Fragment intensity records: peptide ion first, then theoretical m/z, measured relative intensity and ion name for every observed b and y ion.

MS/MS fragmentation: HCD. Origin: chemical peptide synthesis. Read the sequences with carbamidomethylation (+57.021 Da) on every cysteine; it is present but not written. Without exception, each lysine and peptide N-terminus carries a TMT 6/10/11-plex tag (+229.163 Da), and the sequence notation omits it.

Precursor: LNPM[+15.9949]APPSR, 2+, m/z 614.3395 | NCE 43
{175.119, 549} y(1)
{262.151, 30} y(2)
{343.254, 819} b(1)
{359.204, 80} y(3)
{386.195, 30} y(7)^2
{456.257, 589} y(4)
{457.297, 999} b(2)
{527.294, 260} y(5)
{554.350, 90} b(3)
{701.385, 70} b(4)
{771.382, 30} y(7)
{772.422, 70} b(5)
{885.425, 10} y(8)

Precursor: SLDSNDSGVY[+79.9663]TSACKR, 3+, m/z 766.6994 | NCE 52
{175.119, 659} y(1)
{266.692, 30} y(2)^2
{317.202, 919} b(1)
{430.286, 410} b(2)
{532.377, 60} y(2)
{545.313, 999} b(3)
{632.345, 260} b(4)
{692.407, 40} y(3)
{746.388, 180} b(5)
{861.415, 300} b(6)
{948.447, 80} b(7)
{1005.469, 100} b(8)
{1104.537, 40} b(9)

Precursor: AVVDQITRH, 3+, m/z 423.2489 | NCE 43
{156.077, 370} y(1)
{207.116, 10} y(3)^2
{301.207, 999} b(1)
{312.178, 40} y(2)
{400.276, 989} b(2)
{413.226, 260} y(3)
{499.344, 250} b(3)
{526.310, 110} y(4)
{614.371, 350} b(4)
{654.368, 30} y(5)
{742.430, 30} b(5)
{769.395, 20} y(6)

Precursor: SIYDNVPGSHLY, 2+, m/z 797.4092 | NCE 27
{295.165, 20} y(2)
{317.202, 20} b(1)
{430.286, 30} b(2)
{432.224, 120} y(3)
{519.256, 20} y(4)
{576.278, 20} y(5)
{593.350, 30} b(3)
{650.330, 799} b(10)^2
{673.330, 519} y(6)
{706.872, 619} b(11)^2
{708.377, 190} b(4)
{772.399, 30} y(7)
{822.419, 300} b(5)
{886.442, 60} y(8)
{921.488, 999} b(6)
{1001.469, 10} y(9)
{1018.541, 10} b(7)
{1075.562, 90} b(8)
{1162.594, 300} b(9)
{1164.532, 20} y(10)
{1299.653, 20} b(10)

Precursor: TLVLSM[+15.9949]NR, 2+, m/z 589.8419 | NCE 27
{175.119, 999} y(1)
{331.218, 999} b(1)
{444.302, 999} b(2)
{543.370, 999} b(3)
{656.454, 999} b(4)

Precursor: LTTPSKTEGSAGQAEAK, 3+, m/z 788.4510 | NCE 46
{343.254, 999} b(1)
{376.276, 829} y(1)
{444.302, 709} b(2)
{447.313, 649} y(2)
{543.850, 70} b(6)^2
{545.350, 460} b(3)
{576.355, 260} y(3)
{594.374, 60} b(7)^2
{647.393, 380} y(4)
{658.895, 80} b(8)^2
{687.406, 40} b(9)^2
{729.434, 50} b(5)
{730.922, 40} b(10)^2
{766.440, 40} b(11)^2
{775.451, 70} y(5)
{794.951, 50} b(12)^2
{832.473, 170} y(6)
{858.980, 40} b(13)^2
{903.510, 100} y(7)
{990.542, 30} y(8)
{1047.563, 80} y(9)

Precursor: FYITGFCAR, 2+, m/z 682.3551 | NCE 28
{175.119, 569} y(1)
{246.156, 120} y(2)
{377.239, 979} b(1)
{540.302, 430} b(2)
{610.277, 280} y(5)
{653.386, 729} b(3)
{711.324, 819} y(6)
{754.434, 230} b(4)
{811.455, 360} b(5)
{824.408, 629} y(7)
{958.524, 470} b(6)
{987.472, 999} y(8)
{1118.554, 310} b(7)
{1189.591, 230} b(8)

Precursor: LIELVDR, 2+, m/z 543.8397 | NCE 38
{175.119, 999} y(1)
{290.146, 40} y(2)
{343.254, 270} b(1)
{389.214, 20} y(3)
{456.338, 170} b(2)
{502.298, 170} y(4)
{585.381, 450} b(3)
{631.341, 60} y(5)
{698.465, 330} b(4)
{744.425, 140} y(6)
{797.533, 100} b(5)
{912.560, 230} b(6)

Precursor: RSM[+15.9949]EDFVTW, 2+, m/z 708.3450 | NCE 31
{205.097, 569} y(1)
{306.145, 879} y(2)
{375.194, 30} b(4)^2
{386.271, 40} b(1)
{405.213, 10} y(3)
{432.708, 999} b(5)^2
{473.303, 10} b(2)
{506.242, 450} b(6)^2
{555.776, 470} b(7)^2
{606.300, 300} b(8)^2
{749.381, 20} b(4)
{864.408, 230} b(5)
{1011.477, 230} b(6)
{1110.545, 210} b(7)
{1211.593, 70} b(8)

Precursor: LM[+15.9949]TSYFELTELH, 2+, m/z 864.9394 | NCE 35
{156.077, 999} y(1)
{269.161, 250} y(2)
{343.254, 90} b(1)
{398.203, 50} y(3)
{490.290, 40} b(2)
{499.251, 60} y(4)
{591.337, 20} b(3)
{612.335, 20} y(5)
{678.369, 90} b(4)
{841.433, 250} b(5)
{988.501, 120} b(6)
{1117.544, 170} b(7)
{1230.628, 50} b(8)
{1460.718, 30} b(10)